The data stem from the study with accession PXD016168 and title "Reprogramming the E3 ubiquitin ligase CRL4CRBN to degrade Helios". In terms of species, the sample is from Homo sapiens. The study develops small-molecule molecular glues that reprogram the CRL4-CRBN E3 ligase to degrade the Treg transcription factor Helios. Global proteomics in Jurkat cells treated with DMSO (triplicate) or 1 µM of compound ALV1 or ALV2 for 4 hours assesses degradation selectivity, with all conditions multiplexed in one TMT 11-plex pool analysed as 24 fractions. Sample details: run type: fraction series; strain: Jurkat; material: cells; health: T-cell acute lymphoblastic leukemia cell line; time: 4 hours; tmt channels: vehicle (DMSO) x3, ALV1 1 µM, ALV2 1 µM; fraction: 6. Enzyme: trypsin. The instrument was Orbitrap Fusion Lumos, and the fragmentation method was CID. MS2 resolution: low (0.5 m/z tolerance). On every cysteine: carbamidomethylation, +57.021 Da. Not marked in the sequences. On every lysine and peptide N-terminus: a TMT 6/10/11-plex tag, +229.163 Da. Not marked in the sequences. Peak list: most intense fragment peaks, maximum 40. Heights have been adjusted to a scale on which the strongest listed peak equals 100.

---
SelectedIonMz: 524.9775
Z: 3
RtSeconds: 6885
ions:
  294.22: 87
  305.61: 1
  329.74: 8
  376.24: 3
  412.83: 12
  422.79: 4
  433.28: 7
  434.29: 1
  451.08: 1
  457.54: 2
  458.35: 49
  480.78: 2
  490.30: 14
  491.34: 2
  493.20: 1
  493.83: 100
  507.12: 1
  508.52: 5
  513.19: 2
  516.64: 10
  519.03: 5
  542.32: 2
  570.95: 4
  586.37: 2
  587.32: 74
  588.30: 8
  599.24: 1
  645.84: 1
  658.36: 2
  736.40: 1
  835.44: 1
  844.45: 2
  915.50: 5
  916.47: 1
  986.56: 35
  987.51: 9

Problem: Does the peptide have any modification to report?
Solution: None.

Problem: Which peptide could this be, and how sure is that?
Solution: ILDLCAAPGGK, 99%

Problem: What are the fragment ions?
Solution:
  493.83 b7++
  294.22 y4++
  587.32 y4
  458.35 b6++
  986.56 b7
  490.30 y3
  987.51 b7 M+1
  329.74 y5++
  588.30 y4 M+1
  433.28 y2
  915.50 b6
  519.03 parent-H2O+++
  570.95 b9++
  422.79 b5++
  376.24 y1
  542.32 b8++
  658.36 y5
  491.34 y3 M+1
  844.45 b5
  434.29 y2 M+1
  916.47 b6 M+1

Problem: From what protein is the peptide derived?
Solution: tRNA (cytosine(72)-C(5))-methyltransferase NSUN6 (NSUN6, Q8TEA1), residues 238 to 248.

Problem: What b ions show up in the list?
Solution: b5, b6, b7, b8 and b9.